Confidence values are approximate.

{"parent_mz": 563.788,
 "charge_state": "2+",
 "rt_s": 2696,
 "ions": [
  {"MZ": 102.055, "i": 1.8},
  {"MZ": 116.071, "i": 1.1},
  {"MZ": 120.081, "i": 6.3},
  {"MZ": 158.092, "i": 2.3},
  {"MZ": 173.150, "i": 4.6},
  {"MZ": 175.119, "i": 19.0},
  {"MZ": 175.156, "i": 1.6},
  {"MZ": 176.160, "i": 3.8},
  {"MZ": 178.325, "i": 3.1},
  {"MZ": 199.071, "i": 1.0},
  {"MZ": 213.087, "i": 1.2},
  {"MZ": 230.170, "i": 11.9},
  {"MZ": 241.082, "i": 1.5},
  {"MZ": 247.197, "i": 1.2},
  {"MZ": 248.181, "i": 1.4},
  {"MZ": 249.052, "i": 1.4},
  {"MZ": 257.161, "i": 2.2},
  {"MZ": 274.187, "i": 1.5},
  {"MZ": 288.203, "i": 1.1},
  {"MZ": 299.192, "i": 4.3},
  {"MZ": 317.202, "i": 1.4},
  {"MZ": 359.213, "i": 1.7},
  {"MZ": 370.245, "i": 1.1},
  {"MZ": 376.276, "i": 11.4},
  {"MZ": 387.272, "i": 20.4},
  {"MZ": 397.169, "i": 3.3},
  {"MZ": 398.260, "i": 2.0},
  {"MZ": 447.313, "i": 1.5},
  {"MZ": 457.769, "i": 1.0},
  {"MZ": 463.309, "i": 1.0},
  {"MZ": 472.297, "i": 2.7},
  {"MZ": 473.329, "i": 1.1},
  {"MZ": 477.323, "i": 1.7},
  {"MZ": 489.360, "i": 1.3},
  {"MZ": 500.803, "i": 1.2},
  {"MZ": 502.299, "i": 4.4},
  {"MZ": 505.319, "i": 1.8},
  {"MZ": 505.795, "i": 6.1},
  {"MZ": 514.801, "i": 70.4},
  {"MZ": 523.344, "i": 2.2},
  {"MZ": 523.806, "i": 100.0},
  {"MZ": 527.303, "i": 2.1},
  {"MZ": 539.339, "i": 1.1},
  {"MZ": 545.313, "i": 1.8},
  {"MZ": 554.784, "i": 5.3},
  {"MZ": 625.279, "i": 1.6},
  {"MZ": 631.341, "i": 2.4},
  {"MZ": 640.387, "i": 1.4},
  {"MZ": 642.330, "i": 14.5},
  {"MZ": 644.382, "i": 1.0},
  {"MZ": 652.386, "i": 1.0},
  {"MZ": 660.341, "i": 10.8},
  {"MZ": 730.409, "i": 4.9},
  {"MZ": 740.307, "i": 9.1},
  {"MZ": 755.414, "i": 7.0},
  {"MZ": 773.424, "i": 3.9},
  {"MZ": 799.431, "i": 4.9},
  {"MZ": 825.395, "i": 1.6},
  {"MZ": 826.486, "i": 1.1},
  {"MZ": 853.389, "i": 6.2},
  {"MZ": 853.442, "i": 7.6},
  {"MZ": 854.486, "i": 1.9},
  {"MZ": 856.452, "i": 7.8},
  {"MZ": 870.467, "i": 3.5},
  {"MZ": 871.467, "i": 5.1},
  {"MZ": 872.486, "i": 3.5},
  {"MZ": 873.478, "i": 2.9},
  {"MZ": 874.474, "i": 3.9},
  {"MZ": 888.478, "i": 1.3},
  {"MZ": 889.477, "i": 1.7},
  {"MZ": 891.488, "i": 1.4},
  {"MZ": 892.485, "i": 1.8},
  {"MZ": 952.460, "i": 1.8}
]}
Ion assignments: 175.119 -> y1; 274.187 -> y2; 387.272 -> y3; 502.299 -> y4; 631.341 -> y5; 730.409 -> y6; 397.169 -> b1; 625.279 -> b3; 740.307 -> b4; 853.389 -> b5; 952.460 -> b6; 158.092 -> y1-NH3; 257.161 -> y2-NH3; 370.245 -> y3-NH3; 398.260 -> b2-H3PO4; 527.303 -> b3-H3PO4; 642.330 -> b4-H3PO4; 755.414 -> b5-H3PO4; 854.486 -> b6-H3PO4; 825.395 -> a5; 514.801 -> parent-H3PO4²⁺; 554.784 -> parent-H2O²⁺; 102.055 -> immonium E; 230.170 -> intact tag
Top hit: [TMT6plex]-S[Phospho]VEDLVR
How sure: 99%
PTMs: a TMT 6/10/11-plex tag on the N-terminus and phosphorylation on S1
Molecular formula: C42[13C]4H81N11[15N]O18P
Monoisotopic mass: 1125.5634 Da
Intensity explained: 46%
Protein's organism: Mus musculus
Observed mass: 1125.561 Da

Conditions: The analysed material came from Mus musculus. The sample: strain: C57BL/6J; material: quadriceps muscle; extract: TiO2 phosphopeptide enrichment (acetyl-lysine flow-through); sex: male; mixed groups: young, aged, aged + Corylin, pooled reference. Protein digestion was performed with trypsin. The instrument in this experiment was Orbitrap Fusion Lumos.